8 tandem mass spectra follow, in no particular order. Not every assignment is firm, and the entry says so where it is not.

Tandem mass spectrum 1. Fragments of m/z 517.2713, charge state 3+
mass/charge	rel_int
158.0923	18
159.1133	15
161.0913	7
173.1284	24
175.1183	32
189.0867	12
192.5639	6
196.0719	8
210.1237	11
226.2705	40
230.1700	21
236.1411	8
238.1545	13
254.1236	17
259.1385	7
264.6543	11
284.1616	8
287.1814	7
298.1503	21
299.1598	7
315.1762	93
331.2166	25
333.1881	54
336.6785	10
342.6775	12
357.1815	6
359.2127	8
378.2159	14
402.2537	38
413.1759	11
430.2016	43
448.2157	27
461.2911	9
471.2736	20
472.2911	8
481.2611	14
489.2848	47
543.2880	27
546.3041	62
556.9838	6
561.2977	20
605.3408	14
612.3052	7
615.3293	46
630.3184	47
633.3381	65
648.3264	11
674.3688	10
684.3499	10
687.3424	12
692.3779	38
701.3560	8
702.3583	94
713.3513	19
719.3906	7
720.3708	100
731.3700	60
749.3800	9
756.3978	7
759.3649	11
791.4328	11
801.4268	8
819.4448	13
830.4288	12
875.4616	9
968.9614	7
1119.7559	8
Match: no peptide assigned
Observed mass: 1548.792 Da

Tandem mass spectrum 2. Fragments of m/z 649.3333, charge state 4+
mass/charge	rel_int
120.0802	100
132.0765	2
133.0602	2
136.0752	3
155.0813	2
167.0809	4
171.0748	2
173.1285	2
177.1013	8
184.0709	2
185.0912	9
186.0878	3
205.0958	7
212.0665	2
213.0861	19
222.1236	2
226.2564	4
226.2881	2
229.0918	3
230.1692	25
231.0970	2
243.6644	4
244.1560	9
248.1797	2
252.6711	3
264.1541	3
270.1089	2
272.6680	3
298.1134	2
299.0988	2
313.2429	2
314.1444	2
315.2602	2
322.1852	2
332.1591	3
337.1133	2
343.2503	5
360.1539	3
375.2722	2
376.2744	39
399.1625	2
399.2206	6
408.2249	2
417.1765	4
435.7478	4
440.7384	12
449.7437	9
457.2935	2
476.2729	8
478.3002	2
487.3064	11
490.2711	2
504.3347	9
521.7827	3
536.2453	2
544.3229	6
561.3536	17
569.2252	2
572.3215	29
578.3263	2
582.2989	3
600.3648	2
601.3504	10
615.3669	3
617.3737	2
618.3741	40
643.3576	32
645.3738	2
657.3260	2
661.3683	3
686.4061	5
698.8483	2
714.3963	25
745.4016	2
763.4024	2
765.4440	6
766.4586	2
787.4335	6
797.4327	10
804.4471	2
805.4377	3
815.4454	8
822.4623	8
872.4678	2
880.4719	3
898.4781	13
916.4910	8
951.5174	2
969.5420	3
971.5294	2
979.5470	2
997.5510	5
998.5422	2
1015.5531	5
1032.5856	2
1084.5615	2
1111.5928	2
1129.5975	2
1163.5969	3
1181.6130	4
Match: unidentified
Observed mass: 2593.304 Da

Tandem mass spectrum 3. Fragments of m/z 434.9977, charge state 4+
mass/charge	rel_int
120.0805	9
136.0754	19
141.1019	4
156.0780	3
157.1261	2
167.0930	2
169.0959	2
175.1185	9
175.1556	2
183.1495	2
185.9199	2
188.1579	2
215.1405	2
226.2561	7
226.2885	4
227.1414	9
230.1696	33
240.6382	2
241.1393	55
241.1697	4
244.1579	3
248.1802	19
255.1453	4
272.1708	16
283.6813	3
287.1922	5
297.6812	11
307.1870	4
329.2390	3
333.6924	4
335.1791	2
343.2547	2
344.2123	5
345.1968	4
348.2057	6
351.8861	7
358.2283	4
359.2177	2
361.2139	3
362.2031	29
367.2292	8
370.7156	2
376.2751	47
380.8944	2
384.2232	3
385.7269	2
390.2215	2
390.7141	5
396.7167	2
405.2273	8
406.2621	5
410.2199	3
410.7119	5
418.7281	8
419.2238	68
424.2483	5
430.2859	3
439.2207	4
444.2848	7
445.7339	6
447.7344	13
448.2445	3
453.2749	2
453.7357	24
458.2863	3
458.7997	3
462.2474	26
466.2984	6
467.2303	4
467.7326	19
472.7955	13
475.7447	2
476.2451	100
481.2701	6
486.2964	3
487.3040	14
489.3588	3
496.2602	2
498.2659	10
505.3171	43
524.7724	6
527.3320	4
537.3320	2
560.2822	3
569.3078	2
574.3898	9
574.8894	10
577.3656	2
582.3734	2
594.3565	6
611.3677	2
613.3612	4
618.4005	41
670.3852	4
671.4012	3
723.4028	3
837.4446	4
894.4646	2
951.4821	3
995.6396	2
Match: (tmt)-GH(cam)LENNPALEK(tmt) [70%]; another sequence or form [30%]
Observed mass: 1735.962 Da
Labelled peaks: {"376.2751": "y1", "505.3171": "y2", "618.4005": "y3", "287.1922": "b1", "481.2701": "b2", "241.1393": "b2++", "594.3565": "b3", "297.6812": "b3++", "723.4028": "b4", "362.2031": "b4++", "837.4446": "b5", "419.2238": "b5++", "951.4821": "b6", "476.2451": "b6++", "524.7724": "b7++", "487.3040": "y2-H2O", "244.1579": "y2-H2O++", "410.2199": "b5-H2O++", "410.7119": "b5-NH3++", "467.7326": "b6-NH3++", "453.2749": "a2", "141.1019": "int PA-CO", "169.0959": "int PA", "230.1696": "intact tag"}

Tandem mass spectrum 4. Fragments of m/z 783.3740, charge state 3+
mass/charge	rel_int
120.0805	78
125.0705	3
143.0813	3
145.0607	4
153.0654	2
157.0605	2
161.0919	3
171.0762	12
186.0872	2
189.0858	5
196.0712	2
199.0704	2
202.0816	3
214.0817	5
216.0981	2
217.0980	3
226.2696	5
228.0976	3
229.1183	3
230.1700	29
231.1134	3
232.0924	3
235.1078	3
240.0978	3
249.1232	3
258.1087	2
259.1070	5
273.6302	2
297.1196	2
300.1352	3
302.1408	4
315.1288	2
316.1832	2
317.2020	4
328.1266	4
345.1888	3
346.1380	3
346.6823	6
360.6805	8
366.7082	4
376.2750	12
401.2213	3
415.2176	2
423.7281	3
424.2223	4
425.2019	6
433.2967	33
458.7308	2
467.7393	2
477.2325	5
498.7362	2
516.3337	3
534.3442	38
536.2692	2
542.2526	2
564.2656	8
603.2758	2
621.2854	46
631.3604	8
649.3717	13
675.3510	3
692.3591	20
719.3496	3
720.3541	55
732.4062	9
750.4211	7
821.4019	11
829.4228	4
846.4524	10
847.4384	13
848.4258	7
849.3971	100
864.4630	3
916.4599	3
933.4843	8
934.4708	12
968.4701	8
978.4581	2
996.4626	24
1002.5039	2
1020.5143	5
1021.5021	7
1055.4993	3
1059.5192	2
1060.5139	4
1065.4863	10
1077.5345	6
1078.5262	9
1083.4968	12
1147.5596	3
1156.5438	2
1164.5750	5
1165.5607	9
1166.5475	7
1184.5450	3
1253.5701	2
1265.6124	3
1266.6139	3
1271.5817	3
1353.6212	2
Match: not identified
Observed mass: 2347.100 Da

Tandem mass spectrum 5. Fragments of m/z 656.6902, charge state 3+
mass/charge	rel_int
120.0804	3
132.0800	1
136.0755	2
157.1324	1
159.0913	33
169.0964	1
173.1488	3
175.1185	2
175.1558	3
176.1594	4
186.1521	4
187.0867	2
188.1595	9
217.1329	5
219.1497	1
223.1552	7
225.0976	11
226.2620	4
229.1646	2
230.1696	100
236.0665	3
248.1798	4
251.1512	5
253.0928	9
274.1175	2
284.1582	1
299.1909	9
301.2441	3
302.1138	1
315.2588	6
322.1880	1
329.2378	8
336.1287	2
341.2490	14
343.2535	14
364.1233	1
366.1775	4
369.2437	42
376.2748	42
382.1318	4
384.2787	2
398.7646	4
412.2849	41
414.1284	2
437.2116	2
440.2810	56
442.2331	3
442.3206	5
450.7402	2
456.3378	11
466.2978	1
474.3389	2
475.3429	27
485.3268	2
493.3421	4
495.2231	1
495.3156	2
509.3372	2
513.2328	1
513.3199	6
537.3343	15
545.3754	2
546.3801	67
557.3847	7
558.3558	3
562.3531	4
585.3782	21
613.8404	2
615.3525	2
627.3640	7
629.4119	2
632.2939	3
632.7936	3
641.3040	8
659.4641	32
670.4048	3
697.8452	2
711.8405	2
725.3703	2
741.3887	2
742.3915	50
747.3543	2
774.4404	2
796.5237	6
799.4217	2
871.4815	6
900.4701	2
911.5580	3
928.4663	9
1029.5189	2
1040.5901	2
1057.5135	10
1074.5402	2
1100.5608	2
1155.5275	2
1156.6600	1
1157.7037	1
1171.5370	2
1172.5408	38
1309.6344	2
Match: (tmt)-S(-h2o)LTNDWEDHLAVK(tmt) [75%]; (tmt)-SLT(-h2o)NDWEDHLAVK(tmt) [15%]
Observed mass: 1967.049 Da
Labelled peaks (first sequence): {"376.2748": "y1", "475.3429": "y2", "546.3801": "y3", "659.4641": "y4", "796.5237": "y5", "398.7646": "y5++", "1040.5901": "y7", "613.8404": "y8++", "299.1909": "b1", "513.3199": "b3", "627.3640": "b4", "742.3915": "b5", "928.4663": "b6", "1057.5135": "b7", "1172.5408": "b8", "711.8405": "b10++", "495.3156": "b3-H2O", "725.3703": "b5-NH3", "384.2787": "a2", "485.3268": "a3", "900.4701": "a6", "1029.5189": "a7", "223.1552": "int HL-CO", "225.0976": "int DH-CO", "251.1512": "int HL", "253.0928": "int DH", "274.1175": "int DW-CO", "302.1138": "int DW", "322.1880": "int HLA", "364.1233": "int EDH-H2O", "366.1775": "int DHL", "382.1318": "int EDH", "437.2116": "int DHLA", "159.0913": "W immonium", "230.1696": "intact tag"}

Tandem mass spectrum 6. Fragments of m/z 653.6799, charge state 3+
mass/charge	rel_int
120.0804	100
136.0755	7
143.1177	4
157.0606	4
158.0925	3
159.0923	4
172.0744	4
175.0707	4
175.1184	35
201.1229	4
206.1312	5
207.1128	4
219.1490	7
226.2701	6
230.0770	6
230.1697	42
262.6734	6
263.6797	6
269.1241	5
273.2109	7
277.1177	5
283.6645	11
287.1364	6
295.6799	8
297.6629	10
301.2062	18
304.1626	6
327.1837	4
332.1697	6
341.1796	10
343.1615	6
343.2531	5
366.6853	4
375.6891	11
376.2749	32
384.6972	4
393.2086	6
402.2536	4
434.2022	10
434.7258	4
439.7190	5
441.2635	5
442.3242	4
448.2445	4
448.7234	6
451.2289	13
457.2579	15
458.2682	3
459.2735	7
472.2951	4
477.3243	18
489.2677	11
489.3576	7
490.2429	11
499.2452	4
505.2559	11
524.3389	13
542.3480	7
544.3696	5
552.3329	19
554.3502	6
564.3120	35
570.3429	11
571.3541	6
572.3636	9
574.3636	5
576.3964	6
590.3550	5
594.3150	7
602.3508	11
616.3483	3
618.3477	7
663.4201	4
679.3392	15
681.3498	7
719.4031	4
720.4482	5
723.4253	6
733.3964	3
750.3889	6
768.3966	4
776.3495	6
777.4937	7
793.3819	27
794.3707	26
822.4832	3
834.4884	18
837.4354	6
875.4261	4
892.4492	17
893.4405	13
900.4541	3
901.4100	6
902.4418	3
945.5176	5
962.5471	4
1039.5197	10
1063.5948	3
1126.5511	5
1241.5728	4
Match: (tmt)-AS(-h2o)SHSSQTQGGGSVTK(tmt) [40%]; (tmt)-ASS(-h2o)HSSQTQGGGSVTK(tmt) [40%]; (tmt)-ASSHS(-h2o)SQTQGGGSVTK(tmt) [5%]
Observed mass: 1958.018 Da
Labelled peaks (first sequence): {"376.2749": "y1", "477.3243": "y2", "576.3964": "y3", "663.4201": "y4", "720.4482": "y5", "834.4884": "y7", "962.5471": "y8", "1063.5948": "y9", "301.2062": "b1", "457.2579": "b3", "594.3150": "b4", "297.6629": "b4++", "681.3498": "b5", "341.1796": "b5++", "768.3966": "b6", "384.6972": "b6++", "448.7234": "b7++", "499.2452": "b8++", "945.5176": "y8-NH3", "332.1697": "b5-H2O++", "375.6891": "b6-H2O++", "439.7190": "b7-H2O++", "490.2429": "b8-H2O++", "273.2109": "a1", "269.1241": "int TQG-H2O", "287.1364": "int TQG", "230.1697": "intact tag"}

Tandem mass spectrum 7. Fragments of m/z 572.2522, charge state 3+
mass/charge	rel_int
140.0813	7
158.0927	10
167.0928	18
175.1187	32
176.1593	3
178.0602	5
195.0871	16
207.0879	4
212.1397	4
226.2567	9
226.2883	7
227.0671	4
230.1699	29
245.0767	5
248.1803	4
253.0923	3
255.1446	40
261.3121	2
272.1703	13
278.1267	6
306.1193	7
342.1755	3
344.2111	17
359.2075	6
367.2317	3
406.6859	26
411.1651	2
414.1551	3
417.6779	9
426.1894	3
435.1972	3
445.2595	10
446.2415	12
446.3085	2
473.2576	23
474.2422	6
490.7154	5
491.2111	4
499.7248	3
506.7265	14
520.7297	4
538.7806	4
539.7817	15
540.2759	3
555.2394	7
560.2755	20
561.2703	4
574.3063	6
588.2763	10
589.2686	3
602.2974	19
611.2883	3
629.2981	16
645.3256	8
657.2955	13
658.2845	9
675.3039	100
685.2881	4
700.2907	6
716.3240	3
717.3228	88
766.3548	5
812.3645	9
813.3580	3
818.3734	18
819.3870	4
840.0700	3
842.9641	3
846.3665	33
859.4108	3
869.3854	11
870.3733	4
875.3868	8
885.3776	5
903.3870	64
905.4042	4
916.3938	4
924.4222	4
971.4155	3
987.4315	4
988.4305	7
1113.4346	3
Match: (tmt)-NEEDEGHS(fo)NSSPR [80%]; (tmt)-NEEDEGHSNS(fo)SPR [5%]
Observed mass: 1713.735 Da
Labelled peaks (first sequence): {"175.1187": "y1", "272.1703": "y2", "359.2075": "y3", "446.2415": "y4", "560.2755": "y5", "675.3039": "y6", "812.3645": "y7", "406.6859": "y7++", "869.3854": "y8", "435.1972": "y8++", "499.7248": "y9++", "344.2111": "b1", "473.2576": "b2", "602.2974": "b3", "717.3228": "b4", "846.3665": "b5", "903.3870": "b6", "520.7297": "b7++", "158.0927": "y1-NH3", "255.1446": "y2-NH3", "342.1755": "y3-NH3", "657.2955": "y6-H2O", "658.2845": "y6-NH3", "426.1894": "y8-H2O++", "490.7154": "y9-H2O++", "491.2111": "y9-NH3++", "700.2907": "b4-NH3", "885.3776": "b6-H2O", "445.2595": "a2", "574.3063": "a3", "818.3734": "a5", "167.0928": "int GH-CO", "195.0871": "int GH", "227.0671": "int ED-H2O", "245.0767": "int ED", "253.0923": "int HS(fo)", "230.1699": "intact tag"}

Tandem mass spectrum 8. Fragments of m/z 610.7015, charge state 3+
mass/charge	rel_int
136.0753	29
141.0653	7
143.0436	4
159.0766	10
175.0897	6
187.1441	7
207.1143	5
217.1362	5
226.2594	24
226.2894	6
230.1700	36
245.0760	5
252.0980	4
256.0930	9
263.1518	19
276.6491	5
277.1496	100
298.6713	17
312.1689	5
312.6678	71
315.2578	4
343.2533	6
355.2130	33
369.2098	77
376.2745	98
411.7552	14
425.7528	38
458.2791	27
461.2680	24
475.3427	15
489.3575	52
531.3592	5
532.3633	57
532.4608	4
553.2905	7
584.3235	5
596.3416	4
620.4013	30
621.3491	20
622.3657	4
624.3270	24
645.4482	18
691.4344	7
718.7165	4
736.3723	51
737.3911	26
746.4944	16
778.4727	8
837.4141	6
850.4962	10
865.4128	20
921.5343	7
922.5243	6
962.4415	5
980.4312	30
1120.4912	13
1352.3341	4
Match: (tmt)-EH(cam)ALLAYTLGVK(tmt) [75%]; another sequence or form [25%]
Observed mass: 1829.083 Da
Labelled peaks: {"376.2745": "y1", "475.3427": "y2", "532.3633": "y3", "645.4482": "y4", "746.4944": "y5", "553.2905": "b2", "277.1496": "b2++", "624.3270": "b3", "312.6678": "b3++", "369.2098": "b4++", "850.4962": "b5", "425.7528": "b5++", "921.5343": "b6", "461.2680": "b6++", "584.3235": "b8-H2O++", "136.0753": "Y immonium", "230.1700": "intact tag"}

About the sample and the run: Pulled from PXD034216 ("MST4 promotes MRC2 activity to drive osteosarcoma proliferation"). This sample is of Homo sapiens origin. The protease here was trypsin. Instrument: Orbitrap Fusion, HCD.